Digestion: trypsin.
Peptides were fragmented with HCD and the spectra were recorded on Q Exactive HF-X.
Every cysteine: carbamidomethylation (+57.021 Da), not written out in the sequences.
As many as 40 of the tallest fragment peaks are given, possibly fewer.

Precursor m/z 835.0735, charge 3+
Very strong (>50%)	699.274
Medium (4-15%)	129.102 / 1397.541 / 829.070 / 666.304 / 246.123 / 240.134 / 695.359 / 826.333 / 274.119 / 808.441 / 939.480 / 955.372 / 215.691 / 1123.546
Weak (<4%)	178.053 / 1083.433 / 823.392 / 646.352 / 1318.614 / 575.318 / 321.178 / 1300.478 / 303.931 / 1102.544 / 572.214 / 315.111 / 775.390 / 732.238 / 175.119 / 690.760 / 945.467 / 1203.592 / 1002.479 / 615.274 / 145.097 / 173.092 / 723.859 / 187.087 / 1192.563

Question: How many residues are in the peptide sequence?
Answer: The peptide has 22 residues.

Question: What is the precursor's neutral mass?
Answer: Take the m/z, subtract 1.00728, multiply what remains by 3, and you get 2502.199 Da.

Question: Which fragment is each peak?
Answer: y1-H2O (129.102), precursor-H2O+++ (829.070), b2-H2O (240.134), y7 (695.359), y8 (808.441), y9 (939.480), y20++ (1123.546), y12 (1318.614), y3 (321.178), y10 (1102.544), y11 (1203.592), y18++ (1002.479), b5 (615.274), y13++ (723.859)

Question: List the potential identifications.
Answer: {"EKNQDQSNLKDTYMLSSTVSSK": "very high, 99%"}
Probable co-eluting peptide: SWPGCQECPACYR, 2+, precursor 835.83. Ions: y1 (175.119), b2 (274.119), y5 (666.304), y6 (826.333), y7 (955.372), y8 (1083.433), y10 (1300.478), y11 (1397.541)